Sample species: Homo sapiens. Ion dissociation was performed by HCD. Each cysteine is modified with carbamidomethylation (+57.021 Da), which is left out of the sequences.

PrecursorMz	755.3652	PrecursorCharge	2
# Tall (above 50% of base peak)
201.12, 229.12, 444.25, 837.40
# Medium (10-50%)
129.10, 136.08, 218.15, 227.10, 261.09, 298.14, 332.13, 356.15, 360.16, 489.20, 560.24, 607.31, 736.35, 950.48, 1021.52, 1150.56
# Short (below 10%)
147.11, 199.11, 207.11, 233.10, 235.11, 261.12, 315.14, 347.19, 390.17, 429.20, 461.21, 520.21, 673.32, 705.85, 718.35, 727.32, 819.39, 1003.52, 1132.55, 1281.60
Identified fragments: 147.11 -> y1; 218.15 -> y2; 347.19 -> y3; 444.25 -> y4; 607.31 -> y5; 736.35 -> y6; 837.40 -> y7; 950.48 -> y8; 1021.52 -> y9; 1150.56 -> y10; 1281.60 -> y11; 229.12 -> b2; 360.16 -> b3; 489.20 -> b4; 560.24 -> b5; 673.32 -> b6; 129.10 -> y1-H2O; 718.35 -> y6-H2O; 819.39 -> y7-H2O; 1132.55 -> y10-H2O; 201.12 -> a2; 461.21 -> a4; 199.11 -> internal PE-CO; 227.10 -> internal PE; 233.10 -> internal ME-CO; 261.09 -> internal ME; 261.12 -> internal YP; 298.14 -> internal PEA; 332.13 -> internal MEA; 390.17 -> internal EYP; 136.08 -> Imm-Y
Proposed peptides:
1. DLMEALTEYPEAK | almost certain
Modified residues: none
Formula: C66H104N14O24S
Error: +5.9 ppm
Share of listed intensity explained: 89%
Backbone bonds with an ion: 11 of 12
Taxon: Homo sapiens
Precursor neutral mass: 1508.716 Da
Residues whose order the peaks leave open: D1-L2